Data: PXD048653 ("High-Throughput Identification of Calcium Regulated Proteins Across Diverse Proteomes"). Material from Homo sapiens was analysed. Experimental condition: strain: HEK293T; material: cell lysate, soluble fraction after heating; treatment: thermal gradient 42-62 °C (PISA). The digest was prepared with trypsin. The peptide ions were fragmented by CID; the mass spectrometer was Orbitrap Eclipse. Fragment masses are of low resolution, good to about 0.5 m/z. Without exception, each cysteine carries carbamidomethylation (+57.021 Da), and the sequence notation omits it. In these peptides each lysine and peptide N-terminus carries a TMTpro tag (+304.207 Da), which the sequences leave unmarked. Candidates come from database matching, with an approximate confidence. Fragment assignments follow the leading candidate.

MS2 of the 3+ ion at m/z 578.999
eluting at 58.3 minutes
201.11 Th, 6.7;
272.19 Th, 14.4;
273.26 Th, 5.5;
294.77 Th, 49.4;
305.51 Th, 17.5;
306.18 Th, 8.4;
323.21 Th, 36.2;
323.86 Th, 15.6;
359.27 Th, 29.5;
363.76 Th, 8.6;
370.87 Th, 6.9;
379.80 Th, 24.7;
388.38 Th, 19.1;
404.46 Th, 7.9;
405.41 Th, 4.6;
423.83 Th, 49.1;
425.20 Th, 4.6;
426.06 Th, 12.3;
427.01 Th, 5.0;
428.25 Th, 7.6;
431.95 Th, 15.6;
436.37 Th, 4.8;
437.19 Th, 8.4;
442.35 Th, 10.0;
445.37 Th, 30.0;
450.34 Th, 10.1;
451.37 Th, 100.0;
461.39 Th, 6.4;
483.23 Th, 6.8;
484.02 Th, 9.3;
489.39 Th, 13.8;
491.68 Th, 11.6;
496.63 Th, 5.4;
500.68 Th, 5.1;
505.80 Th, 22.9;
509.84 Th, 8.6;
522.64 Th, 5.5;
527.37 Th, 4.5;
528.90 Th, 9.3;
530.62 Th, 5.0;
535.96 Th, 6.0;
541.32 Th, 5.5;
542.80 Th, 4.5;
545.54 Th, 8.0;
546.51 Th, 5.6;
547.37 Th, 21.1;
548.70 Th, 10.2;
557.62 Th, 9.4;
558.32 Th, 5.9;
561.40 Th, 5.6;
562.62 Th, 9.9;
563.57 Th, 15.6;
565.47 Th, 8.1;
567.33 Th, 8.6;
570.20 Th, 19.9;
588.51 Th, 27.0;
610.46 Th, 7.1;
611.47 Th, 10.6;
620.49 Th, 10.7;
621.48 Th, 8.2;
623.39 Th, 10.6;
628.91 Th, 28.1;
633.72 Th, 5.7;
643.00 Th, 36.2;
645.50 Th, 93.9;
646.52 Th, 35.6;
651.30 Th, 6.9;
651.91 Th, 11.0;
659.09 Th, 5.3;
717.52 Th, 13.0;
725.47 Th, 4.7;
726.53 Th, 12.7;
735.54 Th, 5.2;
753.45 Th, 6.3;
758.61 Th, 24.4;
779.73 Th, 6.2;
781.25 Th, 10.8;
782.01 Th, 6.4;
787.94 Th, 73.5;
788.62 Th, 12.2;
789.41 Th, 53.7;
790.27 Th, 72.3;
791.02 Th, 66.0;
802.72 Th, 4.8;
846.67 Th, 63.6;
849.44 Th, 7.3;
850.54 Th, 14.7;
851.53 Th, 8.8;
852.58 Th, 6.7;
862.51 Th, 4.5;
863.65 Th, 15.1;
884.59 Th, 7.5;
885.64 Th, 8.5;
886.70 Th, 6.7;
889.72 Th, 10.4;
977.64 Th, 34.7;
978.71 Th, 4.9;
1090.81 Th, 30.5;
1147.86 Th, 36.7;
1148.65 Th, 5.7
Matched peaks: 451.37 (y1); 588.51 (y2); 294.77 (y2(2+)); 645.50 (y3); 758.61 (y4); 889.72 (y5); 445.37 (y5(2+)); 509.84 (y6(2+)); 545.54 (y7(2+)); 659.09 (y9(2+)); 547.37 (b2); 717.52 (b4); 846.67 (b5); 423.83 (b5(2+)); 977.64 (b6); 489.39 (b6(2+)); 1090.81 (b7); 1147.86 (b8); 643.00 (b9(2+)); 565.47 (b8-H2O(2+)); 978.71 (b6 M+1)
Proposed peptide: NQVAEMLGHK (confident, 99%)
Modified residues: only the fixed ones
Calculated monoisotopic mass: 1733.9744 Da
Matched intensity: 39%
Species: Homo sapiens
Precursor neutral mass: 1733.975 Da
Stretches of unproven order: none